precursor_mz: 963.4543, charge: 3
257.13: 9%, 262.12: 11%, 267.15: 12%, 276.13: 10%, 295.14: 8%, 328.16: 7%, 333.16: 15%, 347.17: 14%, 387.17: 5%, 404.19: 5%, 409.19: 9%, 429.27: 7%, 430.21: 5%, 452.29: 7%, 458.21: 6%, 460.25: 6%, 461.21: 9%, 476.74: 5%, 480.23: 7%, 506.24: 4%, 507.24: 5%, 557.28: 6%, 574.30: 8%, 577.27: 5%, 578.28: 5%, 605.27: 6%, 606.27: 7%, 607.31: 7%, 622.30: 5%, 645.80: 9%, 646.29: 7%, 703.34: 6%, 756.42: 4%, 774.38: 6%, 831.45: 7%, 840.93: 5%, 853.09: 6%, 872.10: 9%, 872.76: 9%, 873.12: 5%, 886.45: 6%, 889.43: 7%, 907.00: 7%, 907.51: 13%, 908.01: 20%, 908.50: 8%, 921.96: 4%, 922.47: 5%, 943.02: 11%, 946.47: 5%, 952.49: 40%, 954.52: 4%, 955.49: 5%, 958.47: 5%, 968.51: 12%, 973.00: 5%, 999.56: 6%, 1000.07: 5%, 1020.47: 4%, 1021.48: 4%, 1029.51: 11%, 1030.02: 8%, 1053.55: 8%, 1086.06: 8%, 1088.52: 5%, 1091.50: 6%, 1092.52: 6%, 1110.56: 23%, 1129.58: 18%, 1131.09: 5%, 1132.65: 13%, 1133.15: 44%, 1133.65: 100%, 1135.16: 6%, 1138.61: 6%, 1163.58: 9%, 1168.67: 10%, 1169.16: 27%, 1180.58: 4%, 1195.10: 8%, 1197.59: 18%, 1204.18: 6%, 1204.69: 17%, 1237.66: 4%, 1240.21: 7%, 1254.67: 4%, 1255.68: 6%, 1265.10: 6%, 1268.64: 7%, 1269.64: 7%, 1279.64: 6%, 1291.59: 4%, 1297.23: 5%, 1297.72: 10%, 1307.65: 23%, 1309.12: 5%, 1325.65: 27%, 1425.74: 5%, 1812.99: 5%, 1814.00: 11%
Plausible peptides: {"FNAQIEADMAQASSVGASGTPTFFIN[Deamidated]GR": "fairly high, 95%"}
Mods: deamidation on N26
Theoretical neutral mass: 2887.3447 Da
Mass error: -1.2 ppm
Protein: DSBA-like thioredoxin domain protein (MXAN_3206, Q1D7G6)
Stretches of unproven order: F1-N2, D8-A10, Q11-V15, P21-F23, N26-R28
Annotation: y3 347.17, y4 460.25, y5 607.31, y8 952.49, y8^2+ 476.74, y9 1053.55, y10 1110.56, y11 1197.59, y12 1268.64, y13 1325.65, b2 262.12, b3 333.16, b4 461.21, b5 574.30, b6 703.34, b7 774.38, b10 1091.50, y11-17 1180.58, y13-18 1307.65, b5-17 557.28, y12 isotope 1269.64

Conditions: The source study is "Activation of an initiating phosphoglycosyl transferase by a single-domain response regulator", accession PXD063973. This sample is of Myxococcus xanthus DK 1622 origin. Experimental condition: strain: DK1622 background; material: cells. Digested with trypsin. Data were collected with HCD fragmentation on Orbitrap Exploris 480.